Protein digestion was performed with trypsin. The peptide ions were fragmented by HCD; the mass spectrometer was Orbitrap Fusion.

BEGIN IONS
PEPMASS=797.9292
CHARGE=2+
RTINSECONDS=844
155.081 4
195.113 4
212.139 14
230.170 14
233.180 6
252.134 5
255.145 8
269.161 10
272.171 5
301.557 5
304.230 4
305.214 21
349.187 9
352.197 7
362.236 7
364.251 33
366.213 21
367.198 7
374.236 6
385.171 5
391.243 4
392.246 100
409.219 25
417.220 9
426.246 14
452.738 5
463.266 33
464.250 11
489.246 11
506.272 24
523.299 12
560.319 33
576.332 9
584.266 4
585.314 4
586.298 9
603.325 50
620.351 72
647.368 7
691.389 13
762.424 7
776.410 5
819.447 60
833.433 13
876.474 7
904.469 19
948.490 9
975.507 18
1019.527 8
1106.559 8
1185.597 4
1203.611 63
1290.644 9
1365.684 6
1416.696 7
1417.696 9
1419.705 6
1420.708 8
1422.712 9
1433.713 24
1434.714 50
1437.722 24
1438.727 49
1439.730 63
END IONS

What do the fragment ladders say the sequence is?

The neutral mass is 1593.844 Da for the 2+ precursor at m/z 797.9292.

y ions in order from the C-terminus, measured from water plus a proton (19.018):
y2 272.171: +253.153 = a gap (could be P + R, in either order)
y4 426.246: +154.075 = a gap (could be G + P, in either order)
y5 523.299: +97.053 = P
y6 620.351: +97.052 = P
y7 691.389: +71.038 = A
y8 762.424: +71.035 = A
y9 819.447: +57.023 = G
y10 948.490: +129.043 = E
y11 1019.527: +71.037 = A
y12 1106.559: +87.032 = S
y13 1203.611: +97.052 = P
Between the last y ion and the whole peptide (MH+): 391.24 = S with the terminal +304.21

b series (read from the N-terminus; start 1.007, a proton):
b1 392.246: +391.239 = S with the terminal +304.21
b3 576.332: +184.086 = a gap (could be P + S, in either order)
b4 647.368: +71.036 = A
b5 776.410: +129.042 = E
b6 833.433: +57.023 = G
b7 904.469: +71.036 = A
b8 975.507: +71.038 = A

What the steps support is (tmtpro)-SPSAEGAAPP<gap 154.075><gap 253.153>; they leave the rest open.

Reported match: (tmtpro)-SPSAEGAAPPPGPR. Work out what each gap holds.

The gap of 154.075 is PG, calculated 154.074.
The gap of 253.153 is PR, calculated 253.154.
Whole peptide: calculated 1593.844 Da, measured 1593.844.

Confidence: firm
Annotated peaks: b1 at 392.246 | y6 at 620.351 | y13 at 1203.611 | y9 at 819.447 | y6-17 at 603.325 | a1 at 364.251 | y4-17 at 409.219 | y5-17 at 506.272 | intact tag at 305.214 | b7 at 904.469 | b8 at 975.507 | y4 at 426.246 | b6 at 833.433 | y7 at 691.389 | y5 at 523.299 | internal-PPPG at 349.187 | b3 at 576.332 | y10 at 948.490 | y2-17 at 255.145 | y12 at 1106.559 | y11 at 1019.527 | a7 at 876.474 | b4 at 647.368 | y8 at 762.424 | y2 at 272.171 | b5 at 776.410 | internal-PPG at 252.134 | internal-PSAE at 385.171 | y13-18 at 1185.597 | internal-PG at 155.081 | internal-PP at 195.113